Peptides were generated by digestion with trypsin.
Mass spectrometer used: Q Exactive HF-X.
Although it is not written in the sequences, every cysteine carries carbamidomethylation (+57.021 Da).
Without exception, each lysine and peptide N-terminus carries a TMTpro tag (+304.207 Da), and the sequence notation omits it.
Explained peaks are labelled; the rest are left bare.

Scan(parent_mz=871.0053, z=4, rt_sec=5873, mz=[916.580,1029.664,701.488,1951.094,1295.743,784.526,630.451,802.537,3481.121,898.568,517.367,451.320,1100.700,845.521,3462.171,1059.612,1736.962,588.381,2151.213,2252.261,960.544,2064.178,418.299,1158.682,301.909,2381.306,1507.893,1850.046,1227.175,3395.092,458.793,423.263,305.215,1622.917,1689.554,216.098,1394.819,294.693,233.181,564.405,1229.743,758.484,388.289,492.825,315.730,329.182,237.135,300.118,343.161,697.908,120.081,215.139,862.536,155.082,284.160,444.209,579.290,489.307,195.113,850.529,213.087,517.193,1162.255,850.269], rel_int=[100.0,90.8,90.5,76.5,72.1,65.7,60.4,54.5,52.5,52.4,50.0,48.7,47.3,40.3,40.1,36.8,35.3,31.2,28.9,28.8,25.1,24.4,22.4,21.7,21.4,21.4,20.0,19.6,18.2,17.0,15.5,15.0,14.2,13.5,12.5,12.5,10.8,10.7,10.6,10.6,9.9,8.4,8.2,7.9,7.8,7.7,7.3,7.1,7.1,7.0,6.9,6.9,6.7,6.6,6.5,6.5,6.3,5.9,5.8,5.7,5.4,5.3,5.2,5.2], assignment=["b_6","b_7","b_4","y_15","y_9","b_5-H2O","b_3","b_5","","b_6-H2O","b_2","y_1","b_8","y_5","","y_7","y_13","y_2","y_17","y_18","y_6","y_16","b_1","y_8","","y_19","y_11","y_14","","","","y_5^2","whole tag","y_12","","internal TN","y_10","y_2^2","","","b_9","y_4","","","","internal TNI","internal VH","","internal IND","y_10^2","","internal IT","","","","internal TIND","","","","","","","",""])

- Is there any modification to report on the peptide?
  None to report.

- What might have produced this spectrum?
  IVLATNIAETSITINDIVHVVDSGLHK
Confidence: 0.99